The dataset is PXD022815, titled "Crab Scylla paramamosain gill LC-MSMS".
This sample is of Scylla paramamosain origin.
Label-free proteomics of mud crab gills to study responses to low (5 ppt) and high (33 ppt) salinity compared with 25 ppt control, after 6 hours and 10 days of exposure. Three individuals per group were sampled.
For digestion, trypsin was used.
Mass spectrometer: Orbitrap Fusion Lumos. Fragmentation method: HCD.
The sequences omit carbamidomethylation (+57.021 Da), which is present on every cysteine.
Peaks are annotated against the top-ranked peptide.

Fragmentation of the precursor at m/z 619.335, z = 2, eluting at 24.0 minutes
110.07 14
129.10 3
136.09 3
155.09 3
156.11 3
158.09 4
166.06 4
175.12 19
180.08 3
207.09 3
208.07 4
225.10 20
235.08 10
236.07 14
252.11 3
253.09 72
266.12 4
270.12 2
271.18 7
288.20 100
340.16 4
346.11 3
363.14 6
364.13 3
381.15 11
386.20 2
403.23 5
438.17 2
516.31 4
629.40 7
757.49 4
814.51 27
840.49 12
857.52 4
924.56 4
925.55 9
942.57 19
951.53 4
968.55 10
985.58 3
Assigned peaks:
175.12  y1 +R
288.20  y2 +L
403.23  y3 +D
516.31  y4 +I
629.40  y5 +I
857.52  y7 +GK[Carbamyl]
985.58  y8 +Q
253.09  b2 +DH
381.15  b3 +Q
438.17  b4 +G
158.09  y1-17
271.18  y2-17
386.20  y3-17
840.49  y7-17
968.55  y8-17
235.08  b2-18
363.14  b3-18
364.13  b3-17
225.10  a2
266.12  internal-HQ
110.07  imm(H)
Sequences that fit:
* DHQGK[Carbamyl]IIDLR - strong
Mods: carbamylation on K5 | Monoisotopic mass: 1236.6575 Da | Intensity explained: 73% | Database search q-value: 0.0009 | Species: Scylla paramamosain | Neutral mass: 1236.655 Da | Order taken from the database: D1-H2